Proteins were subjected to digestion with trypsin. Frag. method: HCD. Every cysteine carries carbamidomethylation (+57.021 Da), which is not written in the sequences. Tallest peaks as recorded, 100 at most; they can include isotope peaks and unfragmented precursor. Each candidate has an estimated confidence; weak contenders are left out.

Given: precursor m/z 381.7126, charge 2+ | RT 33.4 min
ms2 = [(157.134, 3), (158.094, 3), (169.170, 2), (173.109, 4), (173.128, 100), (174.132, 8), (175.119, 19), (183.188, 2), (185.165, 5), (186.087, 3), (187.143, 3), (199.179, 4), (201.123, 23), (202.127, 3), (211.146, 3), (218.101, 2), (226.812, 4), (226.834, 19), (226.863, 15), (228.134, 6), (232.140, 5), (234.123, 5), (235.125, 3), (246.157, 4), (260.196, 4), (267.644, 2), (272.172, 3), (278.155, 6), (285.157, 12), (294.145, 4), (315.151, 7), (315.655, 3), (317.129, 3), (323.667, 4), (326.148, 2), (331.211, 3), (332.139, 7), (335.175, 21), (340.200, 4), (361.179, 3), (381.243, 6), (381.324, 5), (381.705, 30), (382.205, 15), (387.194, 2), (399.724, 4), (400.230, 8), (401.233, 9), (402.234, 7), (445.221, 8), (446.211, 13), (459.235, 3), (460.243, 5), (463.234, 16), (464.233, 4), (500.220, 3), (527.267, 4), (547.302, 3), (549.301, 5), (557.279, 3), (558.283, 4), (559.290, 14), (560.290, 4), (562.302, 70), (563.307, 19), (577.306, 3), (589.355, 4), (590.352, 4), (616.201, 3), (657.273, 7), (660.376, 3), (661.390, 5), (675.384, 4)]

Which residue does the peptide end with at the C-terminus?
K, that is, lysine.

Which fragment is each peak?
278.16 -> y2, 335.18 -> y3, 463.23 -> y4, 562.30 -> y5, 675.38 -> y6, 201.12 -> b2, 445.22 -> y4-18, 446.21 -> y4-17, 173.13 -> a2, 158.09 -> int. QG-28, 186.09 -> int. QG, 228.13 -> int. VQ, 285.16 -> int. VQG, 317.13 -> int. QGM, 174.13 -> a2 isotope, 202.13 -> b2 isotope, 464.23 -> y4 isotope, 563.31 -> y5 isotope

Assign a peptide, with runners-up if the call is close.
SLVQGMK - high, 99%

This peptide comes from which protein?
Dihydroorotate dehydrogenase (quinone) (pyrD, P0A7E2), residues 252 to 258.